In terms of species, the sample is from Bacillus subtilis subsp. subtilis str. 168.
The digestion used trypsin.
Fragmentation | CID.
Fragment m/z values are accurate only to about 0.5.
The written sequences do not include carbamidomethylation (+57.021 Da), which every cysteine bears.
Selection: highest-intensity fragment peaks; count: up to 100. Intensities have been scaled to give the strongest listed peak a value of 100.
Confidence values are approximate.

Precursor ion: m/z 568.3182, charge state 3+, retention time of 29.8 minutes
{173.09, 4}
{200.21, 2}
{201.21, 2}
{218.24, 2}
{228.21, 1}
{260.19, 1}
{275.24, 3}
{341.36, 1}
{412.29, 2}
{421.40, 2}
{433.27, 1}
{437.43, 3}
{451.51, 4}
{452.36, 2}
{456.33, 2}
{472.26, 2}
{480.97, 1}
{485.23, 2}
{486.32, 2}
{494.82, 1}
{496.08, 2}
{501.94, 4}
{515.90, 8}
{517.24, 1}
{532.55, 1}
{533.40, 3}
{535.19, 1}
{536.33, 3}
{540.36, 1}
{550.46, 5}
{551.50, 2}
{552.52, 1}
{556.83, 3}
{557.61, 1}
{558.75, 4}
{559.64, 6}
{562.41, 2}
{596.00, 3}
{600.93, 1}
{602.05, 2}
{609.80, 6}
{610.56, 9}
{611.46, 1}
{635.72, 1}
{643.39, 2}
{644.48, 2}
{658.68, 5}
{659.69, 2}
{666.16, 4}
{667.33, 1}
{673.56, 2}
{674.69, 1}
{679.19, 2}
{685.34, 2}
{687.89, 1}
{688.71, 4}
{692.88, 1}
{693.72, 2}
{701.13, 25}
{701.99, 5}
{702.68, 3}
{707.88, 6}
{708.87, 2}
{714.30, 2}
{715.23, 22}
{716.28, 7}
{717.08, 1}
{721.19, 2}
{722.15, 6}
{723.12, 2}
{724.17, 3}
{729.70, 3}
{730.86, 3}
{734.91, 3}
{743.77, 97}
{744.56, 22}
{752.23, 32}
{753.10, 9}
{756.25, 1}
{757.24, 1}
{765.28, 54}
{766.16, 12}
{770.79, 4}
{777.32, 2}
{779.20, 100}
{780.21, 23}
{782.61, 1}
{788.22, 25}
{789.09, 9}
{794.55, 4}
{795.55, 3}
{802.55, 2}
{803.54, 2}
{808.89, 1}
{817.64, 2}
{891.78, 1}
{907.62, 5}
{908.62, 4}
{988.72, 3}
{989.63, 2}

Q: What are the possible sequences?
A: SIAGFRLREGMPIGAK - 0.99

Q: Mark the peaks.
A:
173.09  a2
218.24  y2
275.24  y3
451.51  b8++
515.90  b9++
536.33  y10++
609.80  b11++
715.23  b13++
743.77  b14++
752.23  y14++
779.20  b15++
802.55  y8

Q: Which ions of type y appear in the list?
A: y2, y3, y8, y10 and y14.

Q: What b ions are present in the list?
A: b8, b9, b11, b13, b14 and b15.